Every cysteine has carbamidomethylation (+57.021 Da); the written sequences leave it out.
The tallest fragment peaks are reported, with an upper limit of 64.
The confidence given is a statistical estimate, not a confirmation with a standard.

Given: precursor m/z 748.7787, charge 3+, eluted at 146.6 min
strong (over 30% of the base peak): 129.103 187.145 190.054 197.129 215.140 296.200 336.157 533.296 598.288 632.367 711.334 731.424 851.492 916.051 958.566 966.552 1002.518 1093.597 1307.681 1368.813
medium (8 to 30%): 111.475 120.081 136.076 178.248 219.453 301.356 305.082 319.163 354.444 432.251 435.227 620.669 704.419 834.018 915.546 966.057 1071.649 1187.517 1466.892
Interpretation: LTVTYAVKPSILGGLVVTIGDK
Certainty: secure, 99%
PTMs: none
Formula: C104H178N24O30
Theoretical neutral mass: 2243.3141 Da
Intensity explained: 62%
Bonds covered: 12 of 21
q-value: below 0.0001
Protein: Oligomycin sensitivity conferral protein (atp-3, Q7JNG1)
Organism: Caenorhabditis elegans
Residues whose order the peaks leave open: L1-T2, A6-K8, P9-I11, G13-L15, G20-K22
Fragment ions: 129.103 is y1-H2O+, 136.076 is Y immonium, 187.145 is a2+, 197.129 is b2-H2O+, 215.140 is b2+, 296.200 is b3-H2O+, 319.163 is y3+, 336.157 is int. TYA, 432.251 is y4+, 435.227 is int. VTYA, 533.296 is y5+, 632.367 is y6+, 731.424 is y7+, 834.018 is y17++, 915.546 is y18++, 916.051 is y18++ isotope, 958.566 is y10+, 966.057 is y19++, 966.552 is y19++ isotope, 1071.649 is y11+, 1368.813 is y14+

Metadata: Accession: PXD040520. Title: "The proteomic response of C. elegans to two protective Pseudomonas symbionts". This one is from Caenorhabditis elegans. Protein cleavage by trypsin. The fragmentation method was HCD, and the measurements were made on Orbitrap Fusion Lumos.